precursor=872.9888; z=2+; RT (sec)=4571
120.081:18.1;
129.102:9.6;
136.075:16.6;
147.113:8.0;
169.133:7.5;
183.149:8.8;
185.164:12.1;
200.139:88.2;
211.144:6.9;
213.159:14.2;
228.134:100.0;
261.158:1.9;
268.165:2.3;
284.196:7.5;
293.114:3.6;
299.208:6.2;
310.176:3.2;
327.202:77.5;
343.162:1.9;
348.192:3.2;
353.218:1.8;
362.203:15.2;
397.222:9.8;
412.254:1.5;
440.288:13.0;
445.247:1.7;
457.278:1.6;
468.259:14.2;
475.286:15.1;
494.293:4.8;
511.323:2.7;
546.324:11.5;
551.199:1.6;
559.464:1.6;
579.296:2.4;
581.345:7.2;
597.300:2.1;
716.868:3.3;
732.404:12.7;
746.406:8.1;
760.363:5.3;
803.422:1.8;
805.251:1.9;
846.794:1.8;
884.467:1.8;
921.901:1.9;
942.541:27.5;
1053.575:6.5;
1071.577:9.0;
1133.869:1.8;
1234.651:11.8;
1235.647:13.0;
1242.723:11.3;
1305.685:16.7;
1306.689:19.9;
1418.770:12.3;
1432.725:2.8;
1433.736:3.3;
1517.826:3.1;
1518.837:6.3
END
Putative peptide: NIVLAYEPIWAIGTGK
Conf.: 99%
Not ruled out: -
Modified residues: none
Calculated mass: 1743.9560 Da
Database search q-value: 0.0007
Measured neutral mass: 1743.963 Da
Labelled peaks:
mz,ion
147.113,y1+
362.203,y4+
475.286,y5+
546.324,y6+
732.404,y7+
942.541,y9+
1071.577,y10+
1234.651,y11+
1305.685,y12+
1418.770,y13+
1517.826,y14+
228.134,b2+
327.202,b3+
440.288,b4+
511.323,b5+
803.422,b7+
129.102,y1-H2O+
457.278,y5-H2O+
1053.575,y10-H2O+
310.176,b3-NH3+
494.293,b5-NH3+
200.139,a2+
299.208,a3+
183.149,internal PI-CO
185.164,internal IV-CO
211.144,internal PI
213.159,internal IV
284.196,internal VLA
293.114,internal YE
348.192,internal LAY
397.222,internal PIW
468.259,internal PIWA
581.345,internal PIWAI
136.075,Imm-Y
1235.647,y11+ iso1
1306.689,y12+ iso1

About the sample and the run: Proteins were digested with trypsin. The measurements were made on Q Exactive HF.